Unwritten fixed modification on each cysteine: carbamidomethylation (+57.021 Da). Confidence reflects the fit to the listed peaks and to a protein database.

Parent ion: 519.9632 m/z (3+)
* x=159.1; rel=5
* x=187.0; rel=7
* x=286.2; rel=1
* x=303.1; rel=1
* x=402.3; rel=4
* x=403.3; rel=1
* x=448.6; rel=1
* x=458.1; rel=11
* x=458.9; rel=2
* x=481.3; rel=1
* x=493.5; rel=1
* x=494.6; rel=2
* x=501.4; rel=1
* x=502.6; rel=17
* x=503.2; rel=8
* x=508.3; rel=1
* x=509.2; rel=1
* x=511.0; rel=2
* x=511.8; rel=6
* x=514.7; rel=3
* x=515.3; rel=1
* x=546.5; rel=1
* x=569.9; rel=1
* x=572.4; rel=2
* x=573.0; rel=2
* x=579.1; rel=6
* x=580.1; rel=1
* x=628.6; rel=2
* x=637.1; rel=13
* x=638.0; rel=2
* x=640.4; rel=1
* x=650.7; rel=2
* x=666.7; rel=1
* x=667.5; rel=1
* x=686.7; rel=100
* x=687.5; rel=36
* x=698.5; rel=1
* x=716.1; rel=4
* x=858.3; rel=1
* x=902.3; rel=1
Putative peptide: SVVERPLDFLVQR
Conf.: near certain, 99%
Modified residues: none | Calculated monoisotopic mass: 1556.8675 Da | Matched intensity: 57% | Backbone bonds with an ion: 3 of 12 | Taxon: Chlamydomonas reinhardtii | Measured neutral mass: 1556.868 Da | Residues the ladder does not order: S1-V2, E4-L10, V11-R13
Peak assignments:
402.3 → y3 +VQR
637.1 → y10^2
686.7 → y11^2 +V
458.1 → y11^3
187.0 → b2 +SV
579.1 → b10^2
159.1 → a2
403.3 → y3+i

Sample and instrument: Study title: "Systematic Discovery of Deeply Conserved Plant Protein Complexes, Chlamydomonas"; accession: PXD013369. Source organism: Chlamydomonas reinhardtii. The peptides come from proteins digested with trypsin. Low-resolution MS/MS; allow 0.5 m/z on fragment masses.